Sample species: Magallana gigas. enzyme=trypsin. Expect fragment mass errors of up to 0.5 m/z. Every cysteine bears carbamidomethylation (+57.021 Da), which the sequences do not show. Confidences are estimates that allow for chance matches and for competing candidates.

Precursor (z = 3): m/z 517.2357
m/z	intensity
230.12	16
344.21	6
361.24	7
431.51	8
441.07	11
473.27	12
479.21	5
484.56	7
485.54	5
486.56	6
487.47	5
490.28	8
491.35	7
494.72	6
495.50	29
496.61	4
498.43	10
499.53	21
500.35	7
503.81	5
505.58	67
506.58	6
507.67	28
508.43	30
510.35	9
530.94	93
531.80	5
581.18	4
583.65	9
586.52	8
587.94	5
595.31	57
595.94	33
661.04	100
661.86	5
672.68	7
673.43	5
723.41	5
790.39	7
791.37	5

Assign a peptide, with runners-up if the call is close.
  DNMEAQQAKEETR (near certain, 99%)

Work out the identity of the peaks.
| m/z | ion |
|---|---|
| 230.12 | b2 |
| 344.21 | b3-NH3 |
| 361.24 | b3 |
| 431.51 | y7^2 |
| 441.07 | y11^3 |
| 473.27 | b4-NH3 or y12-H2O^3 |
| 490.28 | b4 |
| 495.50 | y8^2 |
| 530.94 | y9^2 |
| 595.31 | y10^2 |
| 661.04 | y11^2 |

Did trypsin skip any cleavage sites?
1 missed, following K9.

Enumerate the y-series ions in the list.
y7, y8, y9, y10 and y11.